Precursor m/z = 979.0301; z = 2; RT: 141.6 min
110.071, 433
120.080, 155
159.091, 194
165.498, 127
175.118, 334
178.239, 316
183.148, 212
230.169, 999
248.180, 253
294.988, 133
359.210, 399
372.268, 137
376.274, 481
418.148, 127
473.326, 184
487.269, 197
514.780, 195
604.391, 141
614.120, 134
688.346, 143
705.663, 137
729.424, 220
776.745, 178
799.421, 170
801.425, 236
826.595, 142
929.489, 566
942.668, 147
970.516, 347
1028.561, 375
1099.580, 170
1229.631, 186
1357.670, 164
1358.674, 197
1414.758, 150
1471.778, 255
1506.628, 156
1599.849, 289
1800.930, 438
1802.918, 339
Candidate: (+229.16)-EQGSGLQVAEELVAAAR
Confidence in the match: almost certain
Modifications: a TMT 6/10/11-plex tag on the N-terminus
Mass error: -1.2 ppm
Explained intensity: 45%
Bonds covered: 10 of 16
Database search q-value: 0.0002
Measured neutral mass: 1956.046 Da
Order not fixed by the main ion series: G3-G5, L12-A16
Interpreted peaks: whole tag at 230.169, b7 at 929.489, b1 at 359.210, b8 at 1028.561, precursor-NH3(2+) at 970.516, y1 at 175.118, b6 at 801.425, y7 at 729.424, b2 at 487.269, b11 isotope at 1358.674, y10(2+) at 514.780, b9 at 1099.580, b11 at 1357.670, b5 at 688.346

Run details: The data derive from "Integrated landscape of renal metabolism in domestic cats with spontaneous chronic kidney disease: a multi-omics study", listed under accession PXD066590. The sample under study is from Felis catus. Conditions of this sample: material: kidney cortex. Proteins were cut into peptides with trypsin. Instrument = Orbitrap Fusion Lumos.